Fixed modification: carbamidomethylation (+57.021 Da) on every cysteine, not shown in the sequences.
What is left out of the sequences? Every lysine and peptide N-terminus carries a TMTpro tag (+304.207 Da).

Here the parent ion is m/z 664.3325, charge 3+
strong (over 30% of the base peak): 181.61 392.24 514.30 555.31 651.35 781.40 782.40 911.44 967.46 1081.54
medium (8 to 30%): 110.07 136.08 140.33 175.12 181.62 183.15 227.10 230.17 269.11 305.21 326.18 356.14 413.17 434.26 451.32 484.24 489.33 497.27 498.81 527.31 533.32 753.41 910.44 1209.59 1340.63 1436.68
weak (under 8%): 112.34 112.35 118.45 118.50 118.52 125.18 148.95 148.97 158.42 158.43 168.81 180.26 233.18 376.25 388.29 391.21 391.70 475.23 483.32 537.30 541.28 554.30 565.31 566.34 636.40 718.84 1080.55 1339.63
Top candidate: SYPEEGLEMHPLER
Conf.: 99%
Modifications: only the fixed ones; Molecular formula: C81[13C]7H136N20[15N]2O28S; Calculated mass: 1989.9791 Da; Precursor error: -1.7 ppm; Bond coverage: 11 of 13; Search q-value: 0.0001; Taxon: Homo sapiens; Precursor neutral mass: 1989.976 Da; Order taken from the database: P11-E13
Identified fragments: 175.12 = y1, 514.30 = y4, 651.35 = y5, 326.18 = y5++, 782.40 = y6, 391.70 = y6++, 911.44 = y7, 1081.54 = y9, 541.28 = y9++, 1339.63 = y11, 1436.68 = y12, 718.84 = y12++, 392.24 = b1, 555.31 = b2, 781.40 = b4, 910.44 = b5, 967.46 = b6, 1080.55 = b7, 1209.59 = b8, 1340.63 = b9, 497.27 = y4-NH3, 537.30 = b2-H2O, 527.31 = a2, 753.41 = a4, 227.10 = internal PE, 269.11 = internal MH, 356.14 = internal PEE, 413.17 = internal PEEG, 110.07 = imm(H), 136.08 = imm(Y), 305.21 = cleaved tag

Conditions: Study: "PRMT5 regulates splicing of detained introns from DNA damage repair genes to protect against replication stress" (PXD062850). Sample: Homo sapiens. Sample conditions: material: Merkel cell carcinoma cells. Digested with trypsin. The instrument was Orbitrap Eclipse, and the fragmentation method was HCD.